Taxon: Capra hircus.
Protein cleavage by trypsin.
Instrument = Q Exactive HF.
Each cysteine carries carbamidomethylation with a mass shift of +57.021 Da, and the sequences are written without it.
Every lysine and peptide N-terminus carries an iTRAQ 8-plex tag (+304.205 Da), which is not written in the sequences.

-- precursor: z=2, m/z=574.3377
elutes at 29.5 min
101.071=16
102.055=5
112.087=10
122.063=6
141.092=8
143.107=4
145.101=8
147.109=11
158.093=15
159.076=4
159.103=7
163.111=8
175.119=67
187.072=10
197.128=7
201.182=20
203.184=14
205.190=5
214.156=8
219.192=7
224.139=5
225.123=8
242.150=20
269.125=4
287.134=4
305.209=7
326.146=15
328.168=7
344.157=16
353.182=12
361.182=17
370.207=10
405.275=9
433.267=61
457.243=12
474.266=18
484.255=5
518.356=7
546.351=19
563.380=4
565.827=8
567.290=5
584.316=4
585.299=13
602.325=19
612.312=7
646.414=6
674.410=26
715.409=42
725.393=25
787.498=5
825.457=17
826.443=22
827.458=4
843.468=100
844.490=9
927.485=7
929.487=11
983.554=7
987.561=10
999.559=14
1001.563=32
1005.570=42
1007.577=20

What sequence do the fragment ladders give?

Precursor record: m/z 574.3377 | charge 2+ | neutral mass 1146.661 Da.

Reading the y ions from the C-terminus, with water plus a proton (19.018) as the start:
y1 175.119: +156.101 = R
y 361.182: +186.063 = a gap that fits W, or A + D, or E + G (order open)
y 474.266: +113.084 = L/I
y 602.325: +128.059 = Q
y 715.409: +113.084 = L/I
Delta mass, final y ion to intact peptide (MH+): 432.26 = Q with the terminal +304.21

For the b series, read from the N-terminus and start from a proton (1.007):
b1 433.267: +432.260 = Q with the terminal +304.21
b2 546.351: +113.084 = L/I
b3 674.410: +128.059 = Q
b4 787.498: +113.088 = L/I
Gap from the last b ion to MH+ - H2O: 342.16 = a gap that this step does not resolve

Putting the steps together: QLQL(186.063 Da)R. This is not a full sequence. Mass does not tell L from I, so L stands for either.

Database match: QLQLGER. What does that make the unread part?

186.063: GE, 186.064 by calculation
The peptide's calculated mass is 1146.666 Da.

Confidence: 95%
Assigned peaks:
- 175.119: y1
- 361.182: y3
- 474.266: y4
- 602.325: y5
- 715.409: y6
- 433.267: b1
- 546.351: b2
- 674.410: b3
- 787.498: b4
- 158.093: y1-NH3
- 287.134: y2-NH3
- 344.157: y3-NH3
- 457.243: y4-NH3
- 584.316: y5-H2O
- 585.299: y5-NH3
- 405.275: a1
- 518.356: a2
- 646.414: a3
- 565.827: p-NH3++
- 101.071: imm Q
- 102.055: imm E
- 112.087: imm R-NH3
- 305.209: whole tag